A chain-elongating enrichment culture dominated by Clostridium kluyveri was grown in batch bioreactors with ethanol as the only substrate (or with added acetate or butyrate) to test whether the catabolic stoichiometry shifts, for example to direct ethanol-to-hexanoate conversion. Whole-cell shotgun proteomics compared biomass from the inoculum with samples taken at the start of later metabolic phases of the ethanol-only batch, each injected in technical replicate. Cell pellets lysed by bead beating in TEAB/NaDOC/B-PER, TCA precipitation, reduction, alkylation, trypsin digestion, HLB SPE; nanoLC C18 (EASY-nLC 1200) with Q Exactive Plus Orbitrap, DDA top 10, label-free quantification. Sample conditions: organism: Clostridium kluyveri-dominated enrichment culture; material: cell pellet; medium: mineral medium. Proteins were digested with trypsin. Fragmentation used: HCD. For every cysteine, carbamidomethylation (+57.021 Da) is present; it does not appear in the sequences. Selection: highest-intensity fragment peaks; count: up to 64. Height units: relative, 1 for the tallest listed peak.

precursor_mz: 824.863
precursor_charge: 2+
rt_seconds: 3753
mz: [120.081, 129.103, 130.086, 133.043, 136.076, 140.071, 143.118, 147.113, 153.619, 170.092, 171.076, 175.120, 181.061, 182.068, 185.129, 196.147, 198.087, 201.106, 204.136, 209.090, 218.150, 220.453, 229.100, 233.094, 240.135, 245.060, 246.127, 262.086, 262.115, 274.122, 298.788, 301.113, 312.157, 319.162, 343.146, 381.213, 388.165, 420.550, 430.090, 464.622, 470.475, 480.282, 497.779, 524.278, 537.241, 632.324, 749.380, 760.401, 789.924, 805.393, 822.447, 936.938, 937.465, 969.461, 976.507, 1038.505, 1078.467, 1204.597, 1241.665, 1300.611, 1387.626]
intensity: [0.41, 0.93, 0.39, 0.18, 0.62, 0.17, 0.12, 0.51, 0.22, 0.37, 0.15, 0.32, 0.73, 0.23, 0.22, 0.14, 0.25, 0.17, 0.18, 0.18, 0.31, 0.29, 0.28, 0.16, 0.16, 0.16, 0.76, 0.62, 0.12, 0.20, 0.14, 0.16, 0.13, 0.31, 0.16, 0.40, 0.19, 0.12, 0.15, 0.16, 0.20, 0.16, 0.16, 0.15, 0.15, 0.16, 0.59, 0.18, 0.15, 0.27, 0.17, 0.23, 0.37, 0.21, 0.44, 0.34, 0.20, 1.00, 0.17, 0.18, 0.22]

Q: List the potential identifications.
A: NM(ox)SDFTDVNEVYAK
Certainty: very high

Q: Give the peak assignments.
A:
- imm. F, 120.081
- y1-H2O, 129.103
- y1-NH3, 130.086
- imm. Y, 136.076
- y1, 147.113
- b2-CH4SO, 198.087
- y2, 218.150
- b2-NH3, 245.060
- b2, 262.086
- y3, 381.213
- y4, 480.282
- y8, 937.465
- y9, 1038.505
- y11, 1300.611
- y12, 1387.626